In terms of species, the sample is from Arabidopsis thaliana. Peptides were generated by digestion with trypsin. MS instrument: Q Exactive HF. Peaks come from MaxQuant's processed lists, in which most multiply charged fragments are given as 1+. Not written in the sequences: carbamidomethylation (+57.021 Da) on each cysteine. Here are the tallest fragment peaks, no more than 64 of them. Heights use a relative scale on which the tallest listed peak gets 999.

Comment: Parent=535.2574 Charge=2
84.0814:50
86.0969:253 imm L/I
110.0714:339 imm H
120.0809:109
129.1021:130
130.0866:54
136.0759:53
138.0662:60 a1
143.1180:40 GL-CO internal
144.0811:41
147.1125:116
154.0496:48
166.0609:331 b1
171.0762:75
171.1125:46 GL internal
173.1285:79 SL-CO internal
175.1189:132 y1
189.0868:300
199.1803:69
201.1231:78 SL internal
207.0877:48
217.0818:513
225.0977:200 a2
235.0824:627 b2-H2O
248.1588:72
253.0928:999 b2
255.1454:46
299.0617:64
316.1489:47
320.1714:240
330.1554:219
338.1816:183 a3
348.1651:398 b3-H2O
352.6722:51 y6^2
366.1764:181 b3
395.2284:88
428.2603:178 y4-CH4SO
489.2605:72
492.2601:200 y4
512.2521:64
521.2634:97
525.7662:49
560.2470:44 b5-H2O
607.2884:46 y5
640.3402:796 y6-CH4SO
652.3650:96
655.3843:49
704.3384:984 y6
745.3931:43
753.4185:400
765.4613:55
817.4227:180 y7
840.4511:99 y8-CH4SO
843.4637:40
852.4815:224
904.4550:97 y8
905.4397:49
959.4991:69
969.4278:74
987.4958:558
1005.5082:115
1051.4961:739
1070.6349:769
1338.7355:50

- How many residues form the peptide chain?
  Residues: 9.

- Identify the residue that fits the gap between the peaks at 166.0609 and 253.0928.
  The spacing of 87.0319 matches serine (S), whose residue mass is 87.0320.

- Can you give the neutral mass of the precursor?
  1068.500 Da, calculated as (m/z − 1.00728) × 2.

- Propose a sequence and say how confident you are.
  [+27.9949]-HSLPDGLM[+15.9949]R
Match probability: 90%
Lower-ranked matches: nothing close

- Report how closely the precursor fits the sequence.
  From the calculated m/z, 535.2584, an error of -1.9 ppm follows.

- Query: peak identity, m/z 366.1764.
  For m/z 366.1764, the assignment is b3: the first 3 residues (HSL), charge 1+.

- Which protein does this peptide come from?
  Adenosylhomocysteinase 1 (SAHH1, O23255), residues 246 to 254; the same sequence is also encoded elsewhere (other genes: 4).

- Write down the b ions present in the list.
  b1, b2 and b3.